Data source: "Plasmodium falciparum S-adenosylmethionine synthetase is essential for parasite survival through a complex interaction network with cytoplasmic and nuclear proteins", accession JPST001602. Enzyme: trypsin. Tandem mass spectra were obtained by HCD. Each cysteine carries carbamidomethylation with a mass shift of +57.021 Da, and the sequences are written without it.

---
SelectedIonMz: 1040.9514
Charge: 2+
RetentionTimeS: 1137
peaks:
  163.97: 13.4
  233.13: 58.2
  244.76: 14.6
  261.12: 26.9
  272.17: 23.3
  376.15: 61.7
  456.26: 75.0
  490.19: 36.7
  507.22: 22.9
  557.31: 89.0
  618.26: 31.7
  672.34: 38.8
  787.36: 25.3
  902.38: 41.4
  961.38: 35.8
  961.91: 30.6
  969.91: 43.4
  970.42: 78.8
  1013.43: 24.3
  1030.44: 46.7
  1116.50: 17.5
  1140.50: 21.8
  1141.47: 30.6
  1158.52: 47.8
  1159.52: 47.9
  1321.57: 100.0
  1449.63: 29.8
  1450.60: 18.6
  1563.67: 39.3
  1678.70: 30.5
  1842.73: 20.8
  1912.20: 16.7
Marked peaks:
| m/z | ion |
|---|---|
| 272.17 | y2 +PR |
| 456.26 | y4 +PS |
| 557.31 | y5 +T |
| 672.34 | y6 +D |
| 787.36 | y7 +D |
| 902.38 | y8 +D |
| 1030.44 | y9 +Q |
| 1158.52 | y10 +Q |
| 1321.57 | y11 +Y |
| 1449.63 | y12 +Q |
| 1563.67 | y13 +N |
| 1678.70 | y14 +D |
| 969.91 | y16(2+) +PY |
| 1013.43 | y9-NH3 |
| 507.22 | y9-NH3(2+) |
| 1140.50 | y10-H2O |
| 1141.47 | y10-NH3 |
| 961.38 | y16-NH3(2+) |
| 233.13 | int(PY-CO) |
| 261.12 | int(PY) |
| 376.15 | int(PYD) |
| 490.19 | int(PYDN) |
| 1159.52 | y10 13C |
Peptide call: AAPYDNQYQQDDDTPSPR
Reliability: confident
Modifications: none; Chemical formula: C87H125N25O35; Mass error: +5.4 ppm; Share of listed intensity explained: 80%; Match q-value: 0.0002